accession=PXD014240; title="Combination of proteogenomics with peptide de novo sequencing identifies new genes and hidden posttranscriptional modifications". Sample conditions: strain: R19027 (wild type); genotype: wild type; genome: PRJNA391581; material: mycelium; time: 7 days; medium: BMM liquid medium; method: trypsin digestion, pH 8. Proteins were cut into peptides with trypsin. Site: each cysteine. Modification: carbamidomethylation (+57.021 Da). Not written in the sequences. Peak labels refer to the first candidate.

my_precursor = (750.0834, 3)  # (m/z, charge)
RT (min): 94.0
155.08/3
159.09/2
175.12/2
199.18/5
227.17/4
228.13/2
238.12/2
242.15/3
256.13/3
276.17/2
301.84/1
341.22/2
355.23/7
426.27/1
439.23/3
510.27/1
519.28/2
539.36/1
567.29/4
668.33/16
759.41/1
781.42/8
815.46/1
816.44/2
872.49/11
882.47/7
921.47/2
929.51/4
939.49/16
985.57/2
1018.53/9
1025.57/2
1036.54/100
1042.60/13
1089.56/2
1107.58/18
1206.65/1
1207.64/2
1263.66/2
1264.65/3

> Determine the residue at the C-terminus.
It is arginine (R).

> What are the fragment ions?
175.12: y1 +R | 276.17: y2 +T | 439.23: y3 +Y | 567.29: y4 +Q | 668.33: y5 +T | 781.42: y6 +L | 882.47: y7 +T | 939.49: y8 +G | 1036.54: y9 +P | 1107.58: y10 +A | 1206.65: y11 +V | 1263.66: y12 +G | 227.17: b2 +IL | 355.23: b3 +Q | 539.36: b5 +LA | 815.46: b7 +EF | 872.49: b8 +G | 985.57: b9 +L | 1042.60: b10 +G | 921.47: y8-18 | 1018.53: y9-18 | 1089.56: y10-18 | 1025.57: b10-17 | 199.18: a2 | 228.13: int. GLG | 238.12: int. PGT-18 | 242.15: int. LQ | 256.13: int. PGT | 341.22: int. LGVA | 426.27: int. LQLA

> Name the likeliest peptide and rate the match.
ILQLAEFGLGVAPGTLTQYTR 99%

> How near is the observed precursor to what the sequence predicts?
Calculated m/z: 750.0827; error: +0.9 ppm.

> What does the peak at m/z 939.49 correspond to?
Peak m/z 939.49 -> y8: the last 8 residues (GTLTQYTR), charge 1+.

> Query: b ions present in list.
b2, b3, b5, b7, b8, b9 and b10.